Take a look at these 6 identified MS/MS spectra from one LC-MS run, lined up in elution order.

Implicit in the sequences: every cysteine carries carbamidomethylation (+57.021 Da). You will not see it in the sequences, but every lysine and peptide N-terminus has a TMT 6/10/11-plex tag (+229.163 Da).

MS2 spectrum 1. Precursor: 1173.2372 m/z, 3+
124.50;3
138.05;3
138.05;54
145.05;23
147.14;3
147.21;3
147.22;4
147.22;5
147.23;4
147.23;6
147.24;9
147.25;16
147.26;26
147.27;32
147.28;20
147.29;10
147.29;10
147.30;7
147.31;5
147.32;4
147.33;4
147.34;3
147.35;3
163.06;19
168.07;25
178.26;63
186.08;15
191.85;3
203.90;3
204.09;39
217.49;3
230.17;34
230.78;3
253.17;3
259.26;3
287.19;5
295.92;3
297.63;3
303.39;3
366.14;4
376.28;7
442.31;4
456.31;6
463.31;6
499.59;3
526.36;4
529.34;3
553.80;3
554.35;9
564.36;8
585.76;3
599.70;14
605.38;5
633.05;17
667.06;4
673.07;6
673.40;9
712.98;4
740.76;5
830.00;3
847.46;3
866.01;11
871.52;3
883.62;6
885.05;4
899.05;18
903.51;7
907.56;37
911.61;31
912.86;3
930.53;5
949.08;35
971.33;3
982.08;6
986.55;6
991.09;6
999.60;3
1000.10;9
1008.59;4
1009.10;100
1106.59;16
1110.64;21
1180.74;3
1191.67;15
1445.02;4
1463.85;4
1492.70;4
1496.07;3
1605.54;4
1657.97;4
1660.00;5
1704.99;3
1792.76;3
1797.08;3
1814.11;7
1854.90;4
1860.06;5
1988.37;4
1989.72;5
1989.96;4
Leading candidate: GPGIKPN(HexNAc2Hex8)QTSK isolated at M+1
Conf.: 90%
Chemical formula: C136[13C]12H249N20[15N]3O72
Calculated mass: 3515.6844 Da
Intensity explained: 45%
Observed mass: 3516.690 Da (M+1 peak)
Residues the ladder does not order: P2-I4, P6-Q8
Annotation: 376.28 y1 | 463.31 y2 | 564.36 y3 | 903.51 y6 | 287.19 b1 | 554.35 b4 | 911.61 b5 | 456.31 b5++ | 526.36 a4 | 883.62 a5 | 138.05 ox HexNAc fragment | 168.07 ox HexNAc-2H2O | 186.08 ox HexNAc-H2O | 204.09 ox HexNAc | 366.14 ox HexHexNAc | 605.38 Y0+++ | 673.07 Y1+++ | 740.76 Y2+++ | 907.56 Y0++ | 1009.10 Y1++ | 1110.64 Y2++ | 1191.67 Y3++ | 1814.11 Y0 | 230.17 cleaved tag | 673.40 Y1+++ iso1

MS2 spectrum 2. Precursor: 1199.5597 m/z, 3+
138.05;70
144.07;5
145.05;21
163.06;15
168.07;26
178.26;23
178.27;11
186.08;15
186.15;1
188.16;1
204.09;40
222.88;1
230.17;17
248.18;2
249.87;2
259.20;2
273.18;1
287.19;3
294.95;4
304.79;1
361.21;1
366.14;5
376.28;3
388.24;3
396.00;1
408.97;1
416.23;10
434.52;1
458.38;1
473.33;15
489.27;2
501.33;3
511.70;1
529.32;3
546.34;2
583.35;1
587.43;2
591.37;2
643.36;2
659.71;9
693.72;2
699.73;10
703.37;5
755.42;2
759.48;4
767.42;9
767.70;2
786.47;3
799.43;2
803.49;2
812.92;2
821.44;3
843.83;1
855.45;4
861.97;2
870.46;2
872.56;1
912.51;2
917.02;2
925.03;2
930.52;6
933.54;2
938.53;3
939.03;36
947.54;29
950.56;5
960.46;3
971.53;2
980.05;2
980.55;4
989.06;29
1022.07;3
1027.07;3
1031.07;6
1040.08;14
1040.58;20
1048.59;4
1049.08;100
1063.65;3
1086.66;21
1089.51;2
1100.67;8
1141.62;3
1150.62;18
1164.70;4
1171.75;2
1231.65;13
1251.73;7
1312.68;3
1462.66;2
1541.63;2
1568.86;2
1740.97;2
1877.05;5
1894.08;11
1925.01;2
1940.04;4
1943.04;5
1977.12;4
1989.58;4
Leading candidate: GELN(HexNAc2Hex8)STLFSSRPK
Conf.: 90%
Chemical formula: C142[13C]8H248N22[15N]2O75
Calculated mass: 3595.6539 Da
Intensity explained: 56%
Observed mass: 3595.657 Da
Residues the ladder does not order: S9-R11
Annotation: 376.28 y1 | 473.33 y2 | 803.49 y5 | 950.56 y6 | 1063.65 y7 | 1164.70 y8 | 1251.73 y9 | 287.19 b1 | 416.23 b2 | 529.32 b3 | 643.36 b4 | 786.47 y5-NH3 | 933.54 y6-NH3 | 259.20 a1 | 388.24 a2 | 501.33 a3 | 138.05 ox HexNAc fragment | 144.07 ox HexNAc fragment | 168.07 ox HexNAc-2H2O | 186.08 ox HexNAc-H2O | 204.09 ox HexNAc | 366.14 ox HexHexNAc | 699.73 Y1+++ | 767.42 Y2+++ | 821.44 Y3+++ | 947.54 Y0++ | 1049.08 Y1++ | 1150.62 Y2++ | 1231.65 Y3++ | 1312.68 Y4++ | 1894.08 Y0 | 230.17 cleaved tag

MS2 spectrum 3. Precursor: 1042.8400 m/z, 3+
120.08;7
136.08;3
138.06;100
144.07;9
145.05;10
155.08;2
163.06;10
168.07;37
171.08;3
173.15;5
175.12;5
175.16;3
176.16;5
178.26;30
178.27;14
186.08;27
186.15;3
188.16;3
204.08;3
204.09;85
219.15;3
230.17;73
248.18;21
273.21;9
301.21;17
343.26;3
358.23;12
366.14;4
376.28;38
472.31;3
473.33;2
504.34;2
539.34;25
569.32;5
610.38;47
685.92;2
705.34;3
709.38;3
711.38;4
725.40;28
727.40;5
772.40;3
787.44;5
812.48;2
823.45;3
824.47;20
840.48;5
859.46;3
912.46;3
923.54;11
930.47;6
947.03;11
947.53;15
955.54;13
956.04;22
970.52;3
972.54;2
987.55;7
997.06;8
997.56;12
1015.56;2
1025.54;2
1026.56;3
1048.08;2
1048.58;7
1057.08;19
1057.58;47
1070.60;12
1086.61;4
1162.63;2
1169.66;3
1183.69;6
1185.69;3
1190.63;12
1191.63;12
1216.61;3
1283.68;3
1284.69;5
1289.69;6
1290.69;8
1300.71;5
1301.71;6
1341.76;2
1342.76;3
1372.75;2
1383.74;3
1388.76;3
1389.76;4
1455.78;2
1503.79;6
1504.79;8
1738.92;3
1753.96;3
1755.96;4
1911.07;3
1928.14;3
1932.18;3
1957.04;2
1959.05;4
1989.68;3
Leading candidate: AGPN(HexNAc2Hex5)GTLFVVDAYK
Conf.: 90%
Chemical formula: C129[13C]8H218N20[15N]2O59
Calculated mass: 3125.4944 Da
Intensity explained: 65%
Observed mass: 3125.498 Da
Residues the ladder does not order: P3-N4, G5-T6
Annotation: 376.28 y1 | 539.34 y2 | 610.38 y3 | 725.40 y4 | 824.47 y5 | 923.54 y6 | 1070.60 y7 | 1183.69 y8 | 1341.76 y10 | 301.21 b1 | 358.23 b2 | 569.32 b4 | 727.40 b6 | 840.48 b7 | 987.55 b8 | 1086.61 b9 | 1185.69 b10 | 1300.71 b11 | 709.38 b6-H2O | 823.45 b7-NH3 | 970.52 b8-NH3 | 1283.68 b11-NH3 | 273.21 a1 | 812.48 a7 | 138.06 ox HexNAc fragment | 144.07 ox HexNAc fragment | 168.07 ox HexNAc-2H2O | 186.08 ox HexNAc-H2O | 204.09 ox HexNAc | 366.14 ox HexHexNAc | 955.54 Y0++ | 1057.08 Y1++ | 155.08 int GP | 120.08 immonium F | 136.08 immonium Y | 230.17 cleaved tag | 956.04 Y0++ iso1 | 1284.69 b11-NH3 iso1 | 1301.71 b11 iso1 | 1342.76 y10 iso1

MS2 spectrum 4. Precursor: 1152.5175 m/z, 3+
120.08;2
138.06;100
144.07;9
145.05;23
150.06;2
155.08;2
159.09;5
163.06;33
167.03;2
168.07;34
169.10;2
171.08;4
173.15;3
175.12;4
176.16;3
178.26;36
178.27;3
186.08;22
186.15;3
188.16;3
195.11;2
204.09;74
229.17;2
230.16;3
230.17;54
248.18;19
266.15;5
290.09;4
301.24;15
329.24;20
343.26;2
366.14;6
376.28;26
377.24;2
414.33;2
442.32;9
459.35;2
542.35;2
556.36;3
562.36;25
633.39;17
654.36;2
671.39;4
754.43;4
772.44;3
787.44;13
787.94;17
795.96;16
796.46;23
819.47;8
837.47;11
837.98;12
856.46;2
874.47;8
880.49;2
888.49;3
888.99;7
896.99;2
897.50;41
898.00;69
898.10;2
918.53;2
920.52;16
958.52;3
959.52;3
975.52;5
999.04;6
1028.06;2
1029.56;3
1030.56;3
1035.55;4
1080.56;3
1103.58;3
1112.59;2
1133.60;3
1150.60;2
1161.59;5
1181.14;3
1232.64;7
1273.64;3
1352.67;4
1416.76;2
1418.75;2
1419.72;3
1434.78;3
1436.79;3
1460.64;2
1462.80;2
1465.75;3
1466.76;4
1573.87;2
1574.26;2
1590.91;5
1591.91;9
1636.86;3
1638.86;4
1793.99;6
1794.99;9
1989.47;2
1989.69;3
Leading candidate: VIN(HexNAc2Hex9)DTWAWK
Conf.: 90%
Chemical formula: C140[13C]8H233N17[15N]2O73
Calculated mass: 3454.5313 Da
Intensity explained: 66%
Observed mass: 3454.531 Da
Residues the ladder does not order: none
Annotation: 376.28 y1 | 562.36 y2 | 633.39 y3 | 819.47 y4 | 920.52 y5 | 1035.55 y6 | 329.24 b1 | 442.32 b2 | 556.36 b3 | 671.39 b4 | 772.44 b5 | 958.52 b6 | 1029.56 b7 | 654.36 b4-NH3 | 754.43 b5-H2O | 301.24 a1 | 414.33 a2 | 138.06 ox HexNAc fragment | 144.07 ox HexNAc fragment | 168.07 ox HexNAc-2H2O | 186.08 ox HexNAc-H2O | 204.09 ox HexNAc | 366.14 ox HexHexNAc | 795.96 Y0++ | 897.50 Y1++ | 999.04 Y2++ | 1590.91 Y0 | 1793.99 Y1 | 159.09 immonium W | 230.17 cleaved tag | 796.46 Y0++ iso1 | 898.00 Y1++ iso1 | 1030.56 b7 iso1 | 1591.91 Y0 iso1 | 1794.99 Y1 iso1

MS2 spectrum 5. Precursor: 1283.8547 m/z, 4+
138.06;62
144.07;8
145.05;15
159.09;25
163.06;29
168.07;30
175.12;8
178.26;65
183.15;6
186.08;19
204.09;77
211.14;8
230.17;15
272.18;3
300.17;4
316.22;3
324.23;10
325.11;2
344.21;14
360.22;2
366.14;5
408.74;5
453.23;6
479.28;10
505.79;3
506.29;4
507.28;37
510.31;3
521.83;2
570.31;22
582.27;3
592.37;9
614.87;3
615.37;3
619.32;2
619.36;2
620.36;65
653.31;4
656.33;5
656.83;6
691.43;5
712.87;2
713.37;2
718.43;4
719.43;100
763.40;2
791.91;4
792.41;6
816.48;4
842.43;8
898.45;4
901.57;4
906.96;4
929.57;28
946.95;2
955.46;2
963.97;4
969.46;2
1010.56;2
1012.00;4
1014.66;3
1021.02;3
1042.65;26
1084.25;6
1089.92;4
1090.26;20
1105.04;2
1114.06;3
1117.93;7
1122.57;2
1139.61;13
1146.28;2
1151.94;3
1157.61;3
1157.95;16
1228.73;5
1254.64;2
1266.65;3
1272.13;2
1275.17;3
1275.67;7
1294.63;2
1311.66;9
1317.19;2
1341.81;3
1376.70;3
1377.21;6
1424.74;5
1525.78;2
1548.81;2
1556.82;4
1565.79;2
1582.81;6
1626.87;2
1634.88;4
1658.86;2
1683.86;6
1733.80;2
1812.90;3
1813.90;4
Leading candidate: NYIVPILWLN(HexNAc2Hex9)ETGTIGDEKAEMFR
Conf.: 90%
Chemical formula: C214[13C]8H353N35[15N]2O97S
Calculated mass: 5131.3757 Da
Intensity explained: 77%
Observed mass: 5131.390 Da
Residues the ladder does not order: M22-F23
Annotation: 175.12 y1 | 453.23 y3 | 582.27 y4 | 653.31 y5 | 1010.56 y6 | 505.79 y6++ | 1139.61 y7 | 570.31 y7++ | 1254.64 y8 | 1311.66 y9 | 656.33 y9++ | 1424.74 y10 | 712.87 y10++ | 1525.78 y11 | 763.40 y11++ | 1582.81 y12 | 791.91 y12++ | 1683.86 y13 | 842.43 y13++ | 1812.90 y14 | 906.96 y14++ | 963.97 y15++ | 1275.17 y20++ | 344.21 b1 | 507.28 b2 | 620.36 b3 | 719.43 b4 | 816.48 b5 | 929.57 b6 | 1042.65 b7 | 1228.73 b8 | 1341.81 b9 | 1294.63 y9-NH3 | 1565.79 y12-NH3 | 955.46 y15-NH3++ | 1012.00 y16-NH3++ | 1105.04 y17-NH3++ | 1266.65 y20-NH3++ | 316.22 a1 | 479.28 a2 | 592.37 a3 | 691.43 a4 | 901.57 a6 | 1014.66 a7 | 138.06 ox HexNAc fragment | 144.07 ox HexNAc fragment | 168.07 ox HexNAc-2H2O | 186.08 ox HexNAc-H2O | 204.09 ox HexNAc | 366.14 ox HexHexNAc | 1089.92 Y0+++ | 1157.61 Y1+++ | 183.15 int PI-CO | 211.14 int PI | 272.18 int LW-CO | 300.17 int LW | 324.23 int PIL | 510.31 int PILW | 159.09 immonium W | 230.17 cleaved tag | 506.29 y6++ iso1 | 656.83 y9++ iso1 | 713.37 y10++ iso1 | 792.41 y12++ iso1 | 1275.67 y20++ iso1 | 1813.90 y14 iso1

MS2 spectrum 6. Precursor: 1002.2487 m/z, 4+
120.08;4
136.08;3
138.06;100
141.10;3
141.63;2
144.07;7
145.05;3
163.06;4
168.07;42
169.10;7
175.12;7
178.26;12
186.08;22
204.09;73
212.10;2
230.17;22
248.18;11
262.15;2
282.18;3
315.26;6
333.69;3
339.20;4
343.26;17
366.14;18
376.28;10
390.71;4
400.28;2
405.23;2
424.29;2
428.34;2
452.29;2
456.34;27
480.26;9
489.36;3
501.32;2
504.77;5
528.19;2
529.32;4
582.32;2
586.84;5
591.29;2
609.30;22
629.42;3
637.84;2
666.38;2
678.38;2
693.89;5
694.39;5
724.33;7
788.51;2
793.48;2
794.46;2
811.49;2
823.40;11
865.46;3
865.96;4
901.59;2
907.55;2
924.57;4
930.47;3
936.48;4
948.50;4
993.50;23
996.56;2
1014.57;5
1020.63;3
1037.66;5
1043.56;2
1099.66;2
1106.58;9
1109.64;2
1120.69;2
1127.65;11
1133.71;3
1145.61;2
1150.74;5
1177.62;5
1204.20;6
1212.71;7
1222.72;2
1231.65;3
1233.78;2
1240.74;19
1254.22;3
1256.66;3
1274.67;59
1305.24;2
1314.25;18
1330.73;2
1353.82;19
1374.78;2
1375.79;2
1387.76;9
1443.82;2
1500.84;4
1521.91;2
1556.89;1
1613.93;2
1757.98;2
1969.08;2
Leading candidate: ILPN(HexNAc3Hex6)GSLLLPAIGIVDEGTFR
Conf.: 90%
Chemical formula: C169[13C]4H286N29[15N]O76
Calculated mass: 4004.9541 Da
Intensity explained: 75%
Observed mass: 4004.966 Da
Residues the ladder does not order: P3-N4, G5-S6, G18-F20
Annotation: 175.12 y1 | 480.26 y4 | 609.30 y5 | 724.33 y6 | 823.40 y7 | 936.48 y8 | 993.50 y9 | 1106.58 y10 | 1177.62 y11 | 1274.67 y12 | 637.84 y12++ | 1387.76 y13 | 1500.84 y14 | 1613.93 y15 | 1757.98 y17 | 1969.08 y19 | 343.26 b1 | 456.34 b2 | 811.49 b6 | 924.57 b7 | 1037.66 b8 | 1150.74 b9 | 405.23 y3-H2O | 591.29 y5-H2O | 1256.66 y12-H2O | 793.48 b6-H2O | 794.46 b6-NH3 | 907.55 b7-NH3 | 1020.63 b8-NH3 | 1133.71 b9-NH3 | 315.26 a1 | 428.34 a2 | 138.06 ox HexNAc fragment | 144.07 ox HexNAc fragment | 168.07 ox HexNAc-2H2O | 186.08 ox HexNAc-H2O | 204.09 ox HexNAc | 366.14 ox HexHexNAc | 528.19 ox Hex2HexNAc | 1212.71 Y0++ | 1314.25 Y1++ | 141.10 int PA-CO | 169.10 int PA | 212.10 int PN | 282.18 int LPA | 339.20 int PAIG | 452.29 int PAIGI | 582.32 int PNGSLL | 120.08 immonium F | 230.17 cleaved tag

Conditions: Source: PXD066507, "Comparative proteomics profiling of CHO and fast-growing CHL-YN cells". Sample from Cricetulus griseus. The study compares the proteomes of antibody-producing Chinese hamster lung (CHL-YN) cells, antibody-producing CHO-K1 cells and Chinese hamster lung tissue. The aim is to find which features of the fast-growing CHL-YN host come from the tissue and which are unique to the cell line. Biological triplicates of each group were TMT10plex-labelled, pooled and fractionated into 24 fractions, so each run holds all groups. The sample: tmt channels: CHO-K1-IgG cells, CHL-YN-IgG cells, lung tissue (triplicates); fraction: 12. Digest: trypsin. The instrument was Orbitrap Fusion Lumos, and the fragmentation method was HCD.